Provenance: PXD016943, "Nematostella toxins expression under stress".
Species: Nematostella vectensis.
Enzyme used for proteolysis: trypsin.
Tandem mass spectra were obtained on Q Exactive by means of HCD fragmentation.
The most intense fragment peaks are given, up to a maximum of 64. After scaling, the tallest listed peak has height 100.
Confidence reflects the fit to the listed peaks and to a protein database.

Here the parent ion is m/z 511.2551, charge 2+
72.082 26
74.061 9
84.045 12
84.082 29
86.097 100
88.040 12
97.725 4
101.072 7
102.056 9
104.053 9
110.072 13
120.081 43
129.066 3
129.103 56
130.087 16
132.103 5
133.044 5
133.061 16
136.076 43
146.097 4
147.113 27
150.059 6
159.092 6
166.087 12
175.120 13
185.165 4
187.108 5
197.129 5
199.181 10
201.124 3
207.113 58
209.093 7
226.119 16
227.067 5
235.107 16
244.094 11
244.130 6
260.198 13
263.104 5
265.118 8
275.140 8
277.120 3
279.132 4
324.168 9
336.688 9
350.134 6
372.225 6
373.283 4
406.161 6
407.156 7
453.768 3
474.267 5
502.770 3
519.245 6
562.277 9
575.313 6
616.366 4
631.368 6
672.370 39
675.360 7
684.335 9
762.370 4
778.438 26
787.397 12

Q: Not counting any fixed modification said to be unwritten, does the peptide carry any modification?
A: No modifications to list.

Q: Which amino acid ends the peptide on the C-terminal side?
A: Arginine, symbol R.

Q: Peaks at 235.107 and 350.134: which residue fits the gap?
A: The two peaks differ by 115.027; this matches aspartate (D), residue mass 115.027.

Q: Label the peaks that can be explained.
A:
175.120	y1
474.267	y4
575.313	y5
672.370	y6
336.688	y6(2+)
787.397	y7
235.107	b2
350.134	b3
207.113	a2
74.061	imm T
84.045	imm E-H2O
86.097	imm L/I
88.040	imm D
102.056	imm E
120.081	imm F

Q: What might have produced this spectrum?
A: {"SFDPTGLER": 0.98}